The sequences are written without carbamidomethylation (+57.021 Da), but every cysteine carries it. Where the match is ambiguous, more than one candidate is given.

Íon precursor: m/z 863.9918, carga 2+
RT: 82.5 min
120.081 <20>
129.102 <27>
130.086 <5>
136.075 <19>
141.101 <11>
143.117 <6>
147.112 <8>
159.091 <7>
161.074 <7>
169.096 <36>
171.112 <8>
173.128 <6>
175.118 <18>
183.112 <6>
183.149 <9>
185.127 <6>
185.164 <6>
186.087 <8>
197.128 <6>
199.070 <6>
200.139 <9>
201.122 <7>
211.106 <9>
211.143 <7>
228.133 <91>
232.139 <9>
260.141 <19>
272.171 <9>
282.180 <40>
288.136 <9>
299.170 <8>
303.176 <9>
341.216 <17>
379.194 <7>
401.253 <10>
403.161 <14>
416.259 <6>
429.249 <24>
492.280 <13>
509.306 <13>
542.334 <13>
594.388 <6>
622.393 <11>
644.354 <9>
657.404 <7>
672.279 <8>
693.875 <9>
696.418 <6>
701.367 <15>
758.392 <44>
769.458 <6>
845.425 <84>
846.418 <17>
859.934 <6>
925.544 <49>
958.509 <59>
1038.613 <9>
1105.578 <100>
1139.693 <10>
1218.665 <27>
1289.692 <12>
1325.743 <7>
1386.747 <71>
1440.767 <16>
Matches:
1) LNLPAIFISGGPMLAGR [high, 90%]
Mods: none; Chemical formula: C79H131N21O20S; Mass error: +5.2 ppm; Explained intensity: 71%; Bond coverage: 14 of 16; Measured neutral mass: 1725.969 Da
Peak assignments:
120.081 <20> "immonium F"
129.102 <27> "n/a"
130.086 <5> "n/a"
136.075 <19> "n/a"
141.101 <11> "int. PA-CO"
143.117 <6> "n/a"
147.112 <8> "n/a"
159.091 <7> "n/a"
161.074 <7> "n/a"
169.096 <36> "int. PA"
171.112 <8> "n/a"
173.128 <6> "int. IS-CO"
175.118 <18> "y1"
183.112 <6> "int. IS-H2O"
183.149 <9> "int. LP-CO"
185.127 <6> "int. AI"
185.164 <6> "n/a"
186.087 <8> "n/a"
197.128 <6> "n/a"
199.070 <6> "n/a"
200.139 <9> "a2"
201.122 <7> "int. IS"
211.106 <9> "b2-NH3"
211.143 <7> "int. LP"
228.133 <91> "b2"
232.139 <9> "y2"
260.141 <19> "n/a"
272.171 <9> "n/a"
282.180 <40> "int. LPA"
288.136 <9> "n/a"
299.170 <8> "n/a"
303.176 <9> "y3"
341.216 <17> "b3"
379.194 <7> "n/a"
401.253 <10> "n/a"
403.161 <14> "n/a"
416.259 <6> "y4"
429.249 <24> "int. PAIF"
492.280 <13> "b5-NH3"
509.306 <13> "b5"
542.334 <13> "int. PAIFI"
594.388 <6> "n/a"
622.393 <11> "b6"
644.354 <9> "y6"
657.404 <7> "n/a"
672.279 <8> "n/a"
693.875 <9> "y14++"
696.418 <6> "n/a"
701.367 <15> "y7"
758.392 <44> "y8"
769.458 <6> "b7"
845.425 <84> "y9"
846.418 <17> "n/a"
859.934 <6> "n/a"
925.544 <49> "n/a"
958.509 <59> "y10"
1038.613 <9> "n/a"
1105.578 <100> "y11"
1139.693 <10> "n/a"
1218.665 <27> "y12"
1289.692 <12> "y13"
1325.743 <7> "n/a"
1386.747 <71> "y14"
1440.767 <16> "n/a"

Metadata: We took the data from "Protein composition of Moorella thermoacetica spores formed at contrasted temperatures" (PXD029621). Organism of origin: Moorella thermoacetica ATCC 39073. The study asks how sporulation temperature affects the structure and protein composition of Moorella thermoacetica spores. Spores were produced at the optimal (55 °C) or low-limit (45 °C) temperature, and total spore protein extracts were compared by label-free shotgun proteomics on three biological replicates per temperature. Sample details: strain: ATCC 39073; material: spores; treatment: sporulation at 55 °C; medium: meat liver agar; extract: total spore protein extract. The protease here was trypsin. Instrument used: Exactive Plus. Fragmentation used: HCD.